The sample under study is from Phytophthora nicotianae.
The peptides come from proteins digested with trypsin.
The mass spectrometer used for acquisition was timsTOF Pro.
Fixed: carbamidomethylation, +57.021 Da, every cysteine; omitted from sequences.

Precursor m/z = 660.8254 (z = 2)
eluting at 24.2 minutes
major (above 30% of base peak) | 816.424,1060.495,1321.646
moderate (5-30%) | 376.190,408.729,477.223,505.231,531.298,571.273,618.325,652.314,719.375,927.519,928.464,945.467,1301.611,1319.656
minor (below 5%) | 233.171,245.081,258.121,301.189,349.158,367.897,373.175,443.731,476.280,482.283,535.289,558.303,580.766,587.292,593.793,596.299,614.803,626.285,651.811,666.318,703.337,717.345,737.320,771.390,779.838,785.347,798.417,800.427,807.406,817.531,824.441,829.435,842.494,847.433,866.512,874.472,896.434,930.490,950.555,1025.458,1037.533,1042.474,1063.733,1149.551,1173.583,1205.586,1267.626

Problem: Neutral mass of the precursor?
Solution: Subtract 1.00728 from the m/z and multiply the result by 2: 1319.636 Da.

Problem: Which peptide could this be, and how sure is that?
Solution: FLDEPTSGLDAR
Certainty: very high

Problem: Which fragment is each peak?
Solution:
531.298 y5+
618.325 y6+ +S
719.375 y7+ +T
816.424 y8+ +P
945.467 y9+ +E
1060.495 y10+ +D
1173.583 y11+ +L
587.292 y11++
376.190 b3+ +FLD
505.231 b4+ +E
703.337 b6+ +PT
798.417 y8-H2O+
1042.474 y10-H2O+
233.171 a2+
651.811 p-H2O++
652.314 p-NH3++
245.081 int. DE
373.175 int. SGLD
571.273 int. PTSGLD

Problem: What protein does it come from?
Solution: ABC transporter G family member 35 (AM587_10012509, A0A0W8CJI1), residues 1416 to 1427; number of other genes with the same peptide: 180.

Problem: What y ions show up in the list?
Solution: y5, y6, y7, y8, y9, y10 and y11.